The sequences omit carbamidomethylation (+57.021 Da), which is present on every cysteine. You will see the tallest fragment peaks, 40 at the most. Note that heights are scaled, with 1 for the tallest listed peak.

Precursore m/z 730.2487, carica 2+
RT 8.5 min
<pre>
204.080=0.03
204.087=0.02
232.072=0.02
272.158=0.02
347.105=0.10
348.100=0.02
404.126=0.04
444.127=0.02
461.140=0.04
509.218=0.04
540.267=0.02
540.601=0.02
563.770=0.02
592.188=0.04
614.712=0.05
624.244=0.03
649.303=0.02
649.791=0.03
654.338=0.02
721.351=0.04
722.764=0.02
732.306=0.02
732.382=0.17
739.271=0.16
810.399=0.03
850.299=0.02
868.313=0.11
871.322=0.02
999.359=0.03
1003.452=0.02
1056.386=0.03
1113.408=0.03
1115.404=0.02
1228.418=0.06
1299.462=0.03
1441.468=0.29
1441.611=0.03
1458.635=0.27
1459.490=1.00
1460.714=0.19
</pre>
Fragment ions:
p	1459.490
y6	739.271
y7	868.313
b3	347.105
y11	1228.418
y11^2+	614.712
b5	461.140
b4	404.126
y4	509.218
b6	592.188
y5	624.244
y10	1113.408
a2	204.080
y12	1299.462
y9	1056.386
y8	999.359
y7-H2O	850.299
b2	232.072
First choice: CADGGMEN(+0.98)DCMAK
Estimated confidence: very high, 99%
Intensity explained: 59%
Bond coverage: 9 of 12
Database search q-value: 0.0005
Protein: DUF177 domain-containing protein (Amuc_0267, B2UMG1)
Position in protein: 115-127

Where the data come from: Sample source (organism): Akkermansia muciniphila ATCC BAA-835. Proteolytic enzyme: trypsin. Measurements were performed with timsTOF Pro as the instrument.